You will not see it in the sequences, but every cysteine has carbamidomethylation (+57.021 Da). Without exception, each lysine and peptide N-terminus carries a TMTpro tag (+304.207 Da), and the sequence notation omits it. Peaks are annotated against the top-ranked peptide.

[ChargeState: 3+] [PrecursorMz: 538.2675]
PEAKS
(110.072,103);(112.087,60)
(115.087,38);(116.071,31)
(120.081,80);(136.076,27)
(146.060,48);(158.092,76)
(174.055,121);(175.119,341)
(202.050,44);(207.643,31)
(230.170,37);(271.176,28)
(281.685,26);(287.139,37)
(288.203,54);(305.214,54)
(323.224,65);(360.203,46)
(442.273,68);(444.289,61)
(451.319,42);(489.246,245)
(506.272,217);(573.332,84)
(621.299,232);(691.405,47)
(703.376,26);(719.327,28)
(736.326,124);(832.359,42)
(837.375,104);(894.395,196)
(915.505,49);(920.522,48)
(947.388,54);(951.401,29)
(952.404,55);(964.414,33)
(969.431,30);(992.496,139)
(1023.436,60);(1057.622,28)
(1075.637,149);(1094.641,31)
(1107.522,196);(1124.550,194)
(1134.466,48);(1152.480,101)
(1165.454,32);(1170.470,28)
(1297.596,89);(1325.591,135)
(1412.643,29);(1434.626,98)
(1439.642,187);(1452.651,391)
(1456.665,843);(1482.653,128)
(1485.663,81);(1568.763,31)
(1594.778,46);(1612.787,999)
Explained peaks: 175.119 is y1 +R, 288.203 is y2 +I, 506.272 is y3 +W[+31.9898], 621.299 is y4 +D, 736.326 is y5 +D, 837.375 is y6 +T, 894.395 is y7 +G, 1023.436 is y8 +E, 1152.480 is y9 +E, 360.203 is b3²⁺ +REE, 992.496 is b6 +GTD, 1107.522 is b7 +D, 1325.591 is b8 +W[+31.9898], 158.092 is y1-NH3, 271.176 is y2-NH3, 489.246 is y3-NH3, 1134.466 is y9-H2O, 573.332 is b2-NH3, 691.405 is a3, 1297.596 is a8, 1612.787 is parent, 112.087 is imm R-NH3, 305.214 is whole tag
Call: REEGTDDW[+31.9898]IR
Estimated probability: 0.90
Alternatives: none
Explained intensity: 51% | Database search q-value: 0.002 | Protein: Titin (TTN, A0A9F5I8Y1) | Protein positions: 12623-12632 | Organism: Python bivittatus | Neutral mass: 1611.781 Da

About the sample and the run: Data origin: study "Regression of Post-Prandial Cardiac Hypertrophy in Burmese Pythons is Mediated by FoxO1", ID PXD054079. Sample species: Python bivittatus. Conditions of this sample: material: heart ventricle tissue; mixed: pooled feeding timepoints (TMT multiplex). enzyme=trypsin. What were the spectra measured on? Q Exactive HF-X. Fragments with a clear isotope pattern were recalculated as singly charged ions.